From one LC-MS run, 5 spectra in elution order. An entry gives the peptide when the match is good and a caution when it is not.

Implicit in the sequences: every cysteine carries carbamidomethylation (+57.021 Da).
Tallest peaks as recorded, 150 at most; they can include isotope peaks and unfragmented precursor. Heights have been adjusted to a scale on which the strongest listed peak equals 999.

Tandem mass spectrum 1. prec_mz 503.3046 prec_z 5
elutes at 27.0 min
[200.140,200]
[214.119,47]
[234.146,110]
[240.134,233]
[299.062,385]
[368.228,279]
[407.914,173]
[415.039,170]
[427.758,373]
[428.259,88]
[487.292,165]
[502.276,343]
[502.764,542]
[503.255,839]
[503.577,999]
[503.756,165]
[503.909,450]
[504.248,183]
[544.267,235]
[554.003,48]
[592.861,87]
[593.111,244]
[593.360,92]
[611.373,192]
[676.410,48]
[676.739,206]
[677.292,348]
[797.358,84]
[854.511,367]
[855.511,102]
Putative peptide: AAAAAKPAAKPAAKAPAAKPAAKPAATK as its M+2 isotope
Assignment confidence: 60%
Could also be: something unlisted - 40%
Labelled peaks:
ion	m/z
b3	214.119
internal-PAA	240.134
internal-AAKP	368.228
y13 3+	407.914
y9 2+	427.758
y9 2+ iso1	428.259
y5	487.292
y18 3+	554.003
y13 2+	611.373
y22 3+	676.410
y22 3+ iso1	676.739
y9	854.511
y9 iso1	855.511

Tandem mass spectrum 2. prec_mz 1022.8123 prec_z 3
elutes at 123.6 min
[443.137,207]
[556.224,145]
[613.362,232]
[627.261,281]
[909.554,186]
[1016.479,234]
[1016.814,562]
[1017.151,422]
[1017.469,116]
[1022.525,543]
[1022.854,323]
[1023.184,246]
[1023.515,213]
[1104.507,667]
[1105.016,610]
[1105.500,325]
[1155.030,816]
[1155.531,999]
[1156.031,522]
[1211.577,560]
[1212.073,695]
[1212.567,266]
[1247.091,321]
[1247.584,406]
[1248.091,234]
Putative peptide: QSEDLALTGNSNSSSNSYGDEPKAPVLER as its M+1 isotope
Assignment confidence: 30%
Could also be: Q(deam)SEDLALTGNSNSSSNSYGDEPKAPVLER - 30%; something unlisted - 40%
Labelled peaks, taking the likeliest candidate:
ion	m/z
b4-NH3	443.137
b5-NH3	556.224
y5	613.362
b6-NH3	627.261
y8	909.554
p-H2O 3+	1016.479
p-NH3 3+	1016.814
p-NH3 3+ iso1	1017.151
y21 2+	1104.507
y21 2+ iso1	1105.016
y22 2+	1155.030
y22 2+ iso1	1155.531
y22 2+ iso2	1156.031
y23 2+	1211.577
y23 2+ iso1	1212.073
y23 2+ iso2	1212.567
y24 2+	1247.091
y24 2+ iso1	1247.584
y24 2+ iso2	1248.091

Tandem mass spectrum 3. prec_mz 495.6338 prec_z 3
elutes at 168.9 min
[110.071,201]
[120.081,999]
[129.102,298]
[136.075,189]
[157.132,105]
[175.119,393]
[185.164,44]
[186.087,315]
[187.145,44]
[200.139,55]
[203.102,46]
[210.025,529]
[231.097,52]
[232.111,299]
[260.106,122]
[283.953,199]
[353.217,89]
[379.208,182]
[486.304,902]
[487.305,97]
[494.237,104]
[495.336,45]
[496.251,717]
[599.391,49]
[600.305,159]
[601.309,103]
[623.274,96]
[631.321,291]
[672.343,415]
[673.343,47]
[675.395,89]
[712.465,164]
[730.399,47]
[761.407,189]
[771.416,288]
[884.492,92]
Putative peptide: RFPEAAVLLPITR as its M+2 isotope
Assignment confidence: 90%
Could also be: none close
Labelled peaks:
ion	m/z
Imm-F	120.081
y1	175.119
y4	486.304
y4 iso1	487.305
y5	599.391
b6	672.343
b6 iso1	673.343
y6	712.465
b7	771.416
b8	884.492

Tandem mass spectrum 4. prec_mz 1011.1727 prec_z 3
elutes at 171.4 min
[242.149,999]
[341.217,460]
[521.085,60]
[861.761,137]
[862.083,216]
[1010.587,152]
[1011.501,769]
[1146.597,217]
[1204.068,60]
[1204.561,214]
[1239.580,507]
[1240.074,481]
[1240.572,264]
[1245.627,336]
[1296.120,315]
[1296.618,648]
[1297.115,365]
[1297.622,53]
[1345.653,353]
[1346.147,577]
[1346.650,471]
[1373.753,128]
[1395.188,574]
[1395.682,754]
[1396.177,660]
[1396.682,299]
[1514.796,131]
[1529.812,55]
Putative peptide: IQVVLASDLYEERLEGDEPEPMRVDK as its M+1 isotope
Assignment confidence: 60%
Could also be: something unlisted - 40%
Labelled peaks:
ion	m/z
b2	242.149
b3	341.217
y20 2+	1204.068
y20 2+ iso1	1204.561
y21 2+	1239.580
y21 2+ iso1	1240.074
y21 2+ iso2	1240.572
y22 2+	1296.120
y22 2+ iso1	1296.618
y22 2+ iso2	1297.115
y22 2+ iso3	1297.622
y23 2+	1345.653
y23 2+ iso1	1346.147
y23 2+ iso2	1346.650
y24 2+	1395.188
y24 2+ iso1	1395.682
y24 2+ iso2	1396.177
y24 2+ iso3	1396.682

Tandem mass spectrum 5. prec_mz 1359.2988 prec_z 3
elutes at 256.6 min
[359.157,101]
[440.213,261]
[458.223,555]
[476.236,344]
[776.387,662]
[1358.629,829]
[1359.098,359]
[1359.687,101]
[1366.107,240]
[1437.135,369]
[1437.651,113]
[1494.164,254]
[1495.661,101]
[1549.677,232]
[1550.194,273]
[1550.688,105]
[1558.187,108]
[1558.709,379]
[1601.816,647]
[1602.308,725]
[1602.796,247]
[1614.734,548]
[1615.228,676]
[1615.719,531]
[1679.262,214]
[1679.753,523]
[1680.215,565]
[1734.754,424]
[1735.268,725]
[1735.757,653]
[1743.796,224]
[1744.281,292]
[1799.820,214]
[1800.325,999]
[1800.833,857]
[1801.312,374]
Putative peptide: TSSTVIQEIQDAALESAIEEHEEEESALEEPEDIFR as its M+2 isotope
Assignment confidence: 55%
Could also be: something unlisted - 45%
Labelled peaks:
ion	m/z
b4-H2O	359.157
b5-H2O	458.223
b5	476.236
y6	776.387
p 3+	1358.629
y26 2+	1494.164
y27-NH3 2+	1549.677
y27 2+	1558.187
y28 2+	1614.734
y28 2+ iso1	1615.228
y28 2+ iso2	1615.719
y29 2+	1679.262
y29 2+ iso1	1679.753
y30-NH3 2+	1734.754
y30-NH3 2+ iso1	1735.268
y30-NH3 2+ iso2	1735.757
y31 2+	1799.820
y31 2+ iso1	1800.325
y31 2+ iso2	1800.833

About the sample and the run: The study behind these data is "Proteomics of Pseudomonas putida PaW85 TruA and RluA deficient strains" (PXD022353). The specimen is from Pseudomonas putida KT2440. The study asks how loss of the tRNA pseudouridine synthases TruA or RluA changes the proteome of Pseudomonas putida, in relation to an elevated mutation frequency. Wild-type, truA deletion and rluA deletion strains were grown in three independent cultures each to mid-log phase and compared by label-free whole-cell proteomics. Protease for the digest: trypsin. Acquisition was done on LTQ Orbitrap XL.